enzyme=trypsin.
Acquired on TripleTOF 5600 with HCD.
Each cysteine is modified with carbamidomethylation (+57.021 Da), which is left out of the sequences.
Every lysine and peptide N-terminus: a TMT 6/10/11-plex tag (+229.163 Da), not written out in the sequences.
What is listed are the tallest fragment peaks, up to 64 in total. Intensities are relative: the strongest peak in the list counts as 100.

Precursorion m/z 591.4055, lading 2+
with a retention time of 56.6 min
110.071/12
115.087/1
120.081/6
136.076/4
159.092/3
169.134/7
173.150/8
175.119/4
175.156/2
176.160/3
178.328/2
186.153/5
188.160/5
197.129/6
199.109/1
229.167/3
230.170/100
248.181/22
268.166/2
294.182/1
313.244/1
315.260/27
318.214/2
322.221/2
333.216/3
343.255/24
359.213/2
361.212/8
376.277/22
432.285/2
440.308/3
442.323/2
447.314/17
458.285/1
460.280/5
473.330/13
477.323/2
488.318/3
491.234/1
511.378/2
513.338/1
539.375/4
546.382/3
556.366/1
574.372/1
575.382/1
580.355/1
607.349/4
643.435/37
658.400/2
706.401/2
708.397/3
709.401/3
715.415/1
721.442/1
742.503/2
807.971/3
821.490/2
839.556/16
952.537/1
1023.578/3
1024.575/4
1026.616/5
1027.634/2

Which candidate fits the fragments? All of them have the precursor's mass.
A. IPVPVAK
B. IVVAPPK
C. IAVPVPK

It is A, IPVPVAK.

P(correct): 0.99
Matched peaks:
  376.28 y1
  447.31 y2
  546.38 y3
  643.44 y4
  322.22 y4++
  742.50 y5
  839.56 y6
  343.26 b1
  440.31 b2
  539.38 b3
  315.26 a1
  511.38 a3
  268.17 int(PVA)
  294.18 int(PVP)
  230.17 tag ion